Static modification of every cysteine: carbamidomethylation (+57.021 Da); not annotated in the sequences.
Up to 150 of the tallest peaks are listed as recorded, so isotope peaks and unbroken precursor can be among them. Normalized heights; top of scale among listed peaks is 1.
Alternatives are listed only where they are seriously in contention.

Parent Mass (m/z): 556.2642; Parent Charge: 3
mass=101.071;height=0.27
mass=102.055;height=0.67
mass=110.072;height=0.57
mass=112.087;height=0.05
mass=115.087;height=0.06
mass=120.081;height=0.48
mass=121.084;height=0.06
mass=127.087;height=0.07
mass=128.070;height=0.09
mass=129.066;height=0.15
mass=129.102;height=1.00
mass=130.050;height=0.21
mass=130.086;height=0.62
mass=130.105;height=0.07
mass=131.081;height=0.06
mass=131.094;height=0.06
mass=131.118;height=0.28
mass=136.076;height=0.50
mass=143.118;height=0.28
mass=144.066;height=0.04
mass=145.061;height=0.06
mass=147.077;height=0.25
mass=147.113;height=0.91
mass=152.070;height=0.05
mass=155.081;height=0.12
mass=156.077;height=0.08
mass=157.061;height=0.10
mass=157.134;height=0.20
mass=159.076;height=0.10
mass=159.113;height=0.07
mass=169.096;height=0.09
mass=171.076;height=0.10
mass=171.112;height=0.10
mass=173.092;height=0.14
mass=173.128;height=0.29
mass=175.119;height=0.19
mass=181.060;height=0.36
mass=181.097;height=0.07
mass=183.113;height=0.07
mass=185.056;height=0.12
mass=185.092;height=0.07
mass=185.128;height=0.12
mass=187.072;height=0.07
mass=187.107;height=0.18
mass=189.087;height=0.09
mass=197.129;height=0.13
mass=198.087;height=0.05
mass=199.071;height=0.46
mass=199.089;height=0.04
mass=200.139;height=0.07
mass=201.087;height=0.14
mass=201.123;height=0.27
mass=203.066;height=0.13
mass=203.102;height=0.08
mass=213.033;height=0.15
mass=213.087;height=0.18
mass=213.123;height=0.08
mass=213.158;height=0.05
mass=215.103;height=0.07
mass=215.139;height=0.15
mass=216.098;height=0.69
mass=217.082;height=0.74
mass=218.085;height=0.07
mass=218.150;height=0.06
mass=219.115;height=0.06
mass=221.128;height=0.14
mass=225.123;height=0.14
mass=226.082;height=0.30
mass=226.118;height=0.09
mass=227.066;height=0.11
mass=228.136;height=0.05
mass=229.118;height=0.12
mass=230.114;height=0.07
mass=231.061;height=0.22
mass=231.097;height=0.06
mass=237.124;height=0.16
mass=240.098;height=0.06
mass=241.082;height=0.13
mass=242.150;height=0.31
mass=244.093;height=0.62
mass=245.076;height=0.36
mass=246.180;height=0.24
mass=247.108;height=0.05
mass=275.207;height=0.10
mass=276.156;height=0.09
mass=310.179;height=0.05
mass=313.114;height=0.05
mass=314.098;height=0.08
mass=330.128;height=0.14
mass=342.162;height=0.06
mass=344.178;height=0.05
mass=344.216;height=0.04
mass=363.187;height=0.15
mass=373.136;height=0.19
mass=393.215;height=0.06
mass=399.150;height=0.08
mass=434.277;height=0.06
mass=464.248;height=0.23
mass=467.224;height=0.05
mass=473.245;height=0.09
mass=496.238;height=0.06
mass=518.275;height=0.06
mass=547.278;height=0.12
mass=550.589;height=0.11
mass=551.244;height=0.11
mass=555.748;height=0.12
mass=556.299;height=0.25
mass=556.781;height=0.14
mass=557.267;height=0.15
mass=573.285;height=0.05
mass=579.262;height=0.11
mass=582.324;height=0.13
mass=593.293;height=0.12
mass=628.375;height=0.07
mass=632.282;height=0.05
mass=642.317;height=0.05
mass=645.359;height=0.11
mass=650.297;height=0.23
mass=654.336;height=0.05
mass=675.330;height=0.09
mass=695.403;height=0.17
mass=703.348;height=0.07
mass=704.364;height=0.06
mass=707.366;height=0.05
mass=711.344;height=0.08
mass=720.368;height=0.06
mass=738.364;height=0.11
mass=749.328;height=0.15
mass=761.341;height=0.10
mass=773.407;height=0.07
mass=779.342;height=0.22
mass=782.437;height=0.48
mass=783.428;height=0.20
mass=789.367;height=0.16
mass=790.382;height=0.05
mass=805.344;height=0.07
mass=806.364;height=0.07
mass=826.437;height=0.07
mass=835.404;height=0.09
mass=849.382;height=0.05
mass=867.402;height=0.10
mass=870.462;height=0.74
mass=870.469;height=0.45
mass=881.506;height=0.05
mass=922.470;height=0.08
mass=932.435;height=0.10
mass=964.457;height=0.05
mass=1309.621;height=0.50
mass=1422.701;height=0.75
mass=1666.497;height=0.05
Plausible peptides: {"DELSRSTVEASESEK": "confident, 99%"}
Mods: none
Formula: C66H111N19O31
Theoretical neutral mass: 1665.7693 Da
Precursor mass error: +0.9 ppm
Bonds covered: 9 of 14
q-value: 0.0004
Protein: Sarcolemma associated protein b isoform X1 (slmapb, A0A8M2B8Z6)
Position in protein: 18-32
Organism: Danio rerio
What each peak is: 147.113: y1+, 276.156: y2+, 363.187: y3+, 579.262: y5+, 650.297: y6+, 779.342: y7+, 1309.621: y12+, 1422.701: y13+, 245.076: b2+, 789.367: b7+, 129.102: y1-H2O+, 130.086: y1-NH3+, 173.092: y3-H2O++, 632.282: y6-H2O+, 703.348: y13-NH3++, 227.066: b2-H2O+, 217.082: a2+, 550.589: precursor-NH3+++, 102.055: immonium E, 112.087: immonium R-NH3, 130.105: y1-H2O+ M+1, 218.085: a2+ M+1

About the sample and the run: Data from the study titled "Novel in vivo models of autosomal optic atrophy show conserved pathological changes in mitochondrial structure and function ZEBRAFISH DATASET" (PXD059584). The sample is from Danio rerio. The sample was digested using trypsin. Instrument of acquisition: Q Exactive. Where isotope peaks gave a fragment's charge, it was converted to its singly charged m/z.